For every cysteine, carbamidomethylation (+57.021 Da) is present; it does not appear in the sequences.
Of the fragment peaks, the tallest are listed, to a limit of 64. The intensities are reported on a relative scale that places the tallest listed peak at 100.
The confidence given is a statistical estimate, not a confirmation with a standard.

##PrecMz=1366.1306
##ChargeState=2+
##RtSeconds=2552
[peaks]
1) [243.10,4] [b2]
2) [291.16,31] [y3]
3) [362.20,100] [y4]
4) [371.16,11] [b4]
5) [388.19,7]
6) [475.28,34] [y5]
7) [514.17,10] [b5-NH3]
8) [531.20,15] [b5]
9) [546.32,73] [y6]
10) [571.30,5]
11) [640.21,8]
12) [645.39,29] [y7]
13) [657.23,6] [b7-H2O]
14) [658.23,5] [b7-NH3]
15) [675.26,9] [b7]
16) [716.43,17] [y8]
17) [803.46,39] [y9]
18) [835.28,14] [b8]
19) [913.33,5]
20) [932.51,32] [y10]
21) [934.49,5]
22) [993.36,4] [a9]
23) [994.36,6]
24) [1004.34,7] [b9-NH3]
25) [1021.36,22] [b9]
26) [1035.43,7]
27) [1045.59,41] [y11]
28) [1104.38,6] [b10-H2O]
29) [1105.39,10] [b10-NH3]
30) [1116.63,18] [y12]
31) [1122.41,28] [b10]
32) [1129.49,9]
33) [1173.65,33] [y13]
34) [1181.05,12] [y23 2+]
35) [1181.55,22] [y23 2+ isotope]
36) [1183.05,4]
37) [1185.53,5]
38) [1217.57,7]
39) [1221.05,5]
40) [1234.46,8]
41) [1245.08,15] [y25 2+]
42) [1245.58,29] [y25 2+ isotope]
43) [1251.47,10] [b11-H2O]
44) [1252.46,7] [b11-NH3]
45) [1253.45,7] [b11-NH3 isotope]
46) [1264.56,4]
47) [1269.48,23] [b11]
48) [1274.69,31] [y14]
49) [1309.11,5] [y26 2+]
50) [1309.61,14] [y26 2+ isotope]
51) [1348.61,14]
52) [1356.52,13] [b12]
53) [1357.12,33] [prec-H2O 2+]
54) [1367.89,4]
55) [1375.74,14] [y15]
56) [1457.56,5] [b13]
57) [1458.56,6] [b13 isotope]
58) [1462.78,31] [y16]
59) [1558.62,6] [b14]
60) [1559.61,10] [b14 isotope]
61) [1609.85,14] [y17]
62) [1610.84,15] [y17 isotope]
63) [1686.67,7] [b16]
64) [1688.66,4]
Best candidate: NQGACGSCWTFSTTGALESAVAIASGK
Confidence: 99%
Modifications: only the fixed ones
Mass error: +3.3 ppm
Matched intensity: 90%
Backbone bonds with an ion: 22 of 26
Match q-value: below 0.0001
Protein's organism: Mus musculus
Precursor neutral mass: 2730.247 Da
Residues the ladder does not order: G3-A4, G6-S7, S25-K27

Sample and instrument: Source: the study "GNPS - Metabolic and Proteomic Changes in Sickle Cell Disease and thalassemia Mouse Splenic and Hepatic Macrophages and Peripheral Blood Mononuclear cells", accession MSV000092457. The sample was obtained from Mus musculus. Sample details: material: spleen macrophages; health: beta-thalassemia; genotype: Hbbth3/+ (heterozygous beta1/beta2 globin deletion). Enzyme: trypsin. The mass spectrometer used for acquisition was timsTOF Pro 2.